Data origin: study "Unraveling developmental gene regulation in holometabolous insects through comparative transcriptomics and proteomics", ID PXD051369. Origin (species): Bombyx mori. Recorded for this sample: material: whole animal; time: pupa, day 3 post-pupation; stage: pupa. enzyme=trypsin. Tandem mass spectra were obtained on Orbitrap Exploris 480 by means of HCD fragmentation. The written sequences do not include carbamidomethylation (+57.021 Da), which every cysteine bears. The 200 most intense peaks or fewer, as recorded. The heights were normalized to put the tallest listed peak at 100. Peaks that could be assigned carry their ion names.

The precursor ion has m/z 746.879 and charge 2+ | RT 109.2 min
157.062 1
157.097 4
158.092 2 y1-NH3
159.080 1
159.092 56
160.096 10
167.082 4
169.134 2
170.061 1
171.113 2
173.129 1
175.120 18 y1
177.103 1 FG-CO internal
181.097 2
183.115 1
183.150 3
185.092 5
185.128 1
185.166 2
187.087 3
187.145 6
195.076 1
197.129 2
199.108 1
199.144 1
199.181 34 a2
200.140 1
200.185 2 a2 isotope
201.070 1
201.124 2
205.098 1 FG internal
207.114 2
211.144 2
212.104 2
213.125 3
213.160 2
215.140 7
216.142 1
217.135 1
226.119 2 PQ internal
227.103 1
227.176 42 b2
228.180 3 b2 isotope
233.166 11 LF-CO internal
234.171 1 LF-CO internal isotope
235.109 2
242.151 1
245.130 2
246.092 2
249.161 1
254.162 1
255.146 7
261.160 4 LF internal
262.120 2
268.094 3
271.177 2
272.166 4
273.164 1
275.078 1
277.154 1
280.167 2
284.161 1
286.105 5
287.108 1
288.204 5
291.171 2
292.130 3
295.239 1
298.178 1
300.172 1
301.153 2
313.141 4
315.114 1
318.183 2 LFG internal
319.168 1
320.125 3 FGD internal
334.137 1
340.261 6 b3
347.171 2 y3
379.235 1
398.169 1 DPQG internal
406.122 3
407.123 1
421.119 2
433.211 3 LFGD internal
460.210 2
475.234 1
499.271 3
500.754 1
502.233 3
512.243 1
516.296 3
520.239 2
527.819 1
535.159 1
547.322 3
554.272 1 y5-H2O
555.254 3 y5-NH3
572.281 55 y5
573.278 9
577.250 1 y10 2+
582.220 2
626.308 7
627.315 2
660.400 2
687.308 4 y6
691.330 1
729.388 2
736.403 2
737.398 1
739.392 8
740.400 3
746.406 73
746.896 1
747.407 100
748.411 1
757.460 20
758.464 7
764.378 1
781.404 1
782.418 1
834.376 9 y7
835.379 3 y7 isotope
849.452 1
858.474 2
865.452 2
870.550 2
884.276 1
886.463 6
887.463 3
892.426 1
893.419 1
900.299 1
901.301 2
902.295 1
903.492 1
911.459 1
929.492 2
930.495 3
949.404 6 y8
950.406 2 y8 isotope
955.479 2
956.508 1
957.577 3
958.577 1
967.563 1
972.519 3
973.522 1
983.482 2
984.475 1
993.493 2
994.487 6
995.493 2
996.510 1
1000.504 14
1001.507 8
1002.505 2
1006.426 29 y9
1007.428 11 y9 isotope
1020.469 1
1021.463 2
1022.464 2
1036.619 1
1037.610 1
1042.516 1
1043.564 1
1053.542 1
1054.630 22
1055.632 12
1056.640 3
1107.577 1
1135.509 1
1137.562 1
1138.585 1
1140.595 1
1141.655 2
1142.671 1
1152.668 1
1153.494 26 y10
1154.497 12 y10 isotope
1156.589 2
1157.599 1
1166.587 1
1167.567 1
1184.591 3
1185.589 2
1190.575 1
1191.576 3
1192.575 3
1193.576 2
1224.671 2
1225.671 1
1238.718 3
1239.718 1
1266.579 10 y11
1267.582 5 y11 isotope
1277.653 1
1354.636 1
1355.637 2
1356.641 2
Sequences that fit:
#1 LLLFGDFDPQGDR | high
Molecular formula: C68H101N17O21; Calculated monoisotopic mass: 1491.7358 Da; Share of listed intensity explained: 33%; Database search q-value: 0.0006; Measured neutral mass: 1491.743 Da
Probably mixed in: RPWADIFNPSPSLPISAITR (3+), giving 254.162 b2 | 547.322 y5 | 626.308 b5 | 739.392 b6 | 757.460 y7 | 886.463 b7 | 957.577 y9 | 1000.504 b8 | 1054.630 y10 | 1141.655 y11 | 1184.591 b10 | 1238.718 y12